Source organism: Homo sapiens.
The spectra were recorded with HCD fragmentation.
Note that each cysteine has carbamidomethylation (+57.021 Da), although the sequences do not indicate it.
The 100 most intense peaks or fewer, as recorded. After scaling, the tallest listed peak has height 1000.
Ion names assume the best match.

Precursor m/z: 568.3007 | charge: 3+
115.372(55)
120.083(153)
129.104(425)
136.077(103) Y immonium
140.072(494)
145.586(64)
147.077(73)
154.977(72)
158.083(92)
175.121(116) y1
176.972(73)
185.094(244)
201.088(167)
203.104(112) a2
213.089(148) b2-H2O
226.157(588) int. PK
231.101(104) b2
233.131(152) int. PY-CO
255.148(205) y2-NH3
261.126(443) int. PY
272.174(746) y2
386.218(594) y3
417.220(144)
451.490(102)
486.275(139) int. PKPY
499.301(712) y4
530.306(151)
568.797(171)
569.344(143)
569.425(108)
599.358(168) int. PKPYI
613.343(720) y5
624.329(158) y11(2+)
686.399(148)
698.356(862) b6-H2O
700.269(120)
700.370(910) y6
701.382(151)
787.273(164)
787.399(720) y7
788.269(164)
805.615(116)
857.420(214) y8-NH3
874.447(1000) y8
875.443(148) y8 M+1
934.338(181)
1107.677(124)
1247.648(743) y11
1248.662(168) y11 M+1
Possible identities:
- ETPKPYISSSNLNPR, 99%
Modified residues: none
Elemental formula: C74H119N21O25
Theoretical neutral mass: 1701.8686 Da
Precursor mass error: +6.8 ppm
Matched intensity: 72%
Bonds covered: 10 of 14